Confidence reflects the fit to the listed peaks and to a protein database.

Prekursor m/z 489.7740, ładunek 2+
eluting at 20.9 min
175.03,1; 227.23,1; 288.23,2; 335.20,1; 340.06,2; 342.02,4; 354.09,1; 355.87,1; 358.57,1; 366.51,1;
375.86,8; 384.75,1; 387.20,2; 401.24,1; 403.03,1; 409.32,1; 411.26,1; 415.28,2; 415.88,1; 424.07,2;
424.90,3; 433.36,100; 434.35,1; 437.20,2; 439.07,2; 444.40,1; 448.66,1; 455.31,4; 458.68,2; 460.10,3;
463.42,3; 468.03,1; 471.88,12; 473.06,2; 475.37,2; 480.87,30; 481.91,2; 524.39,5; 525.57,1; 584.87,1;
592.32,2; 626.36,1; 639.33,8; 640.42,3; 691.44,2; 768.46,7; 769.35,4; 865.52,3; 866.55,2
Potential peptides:
1. IPEDHVLR | 0.99
Elemental formula: C43H71N13O13 | Theoretical neutral mass: 977.5294 Da | Mass error: +4.1 ppm | Matched intensity: 71% | Backbone bonds with an ion: 5 of 7 | Neutral mass: 977.533 Da
Explained peaks: y6-H2O(2+) 375.86 | y7(2+) 433.36 | b4 455.31 | p-H2O(2+) 480.87 | y4 524.39 | y4 13C 525.57 | y5 639.33 | y5 13C 640.42 | b6 691.44 | y6 768.46 | y6 13C 769.35 | y7 865.52 | y7 13C 866.55

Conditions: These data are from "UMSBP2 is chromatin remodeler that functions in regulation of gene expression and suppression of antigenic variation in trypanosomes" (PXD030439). The origin of the sample is Trypanosoma brucei. Sample details: material: cell lysate; treatment: affinity pull-down with TbUMSBP2 bait; extract: high-salt eluate, SDS-PAGE gel band, tryptic digest. Protease for the digest: trypsin. MS instrument: LTQ Orbitrap | fragmentation: CID. Fragment tolerance: 0.5 m/z.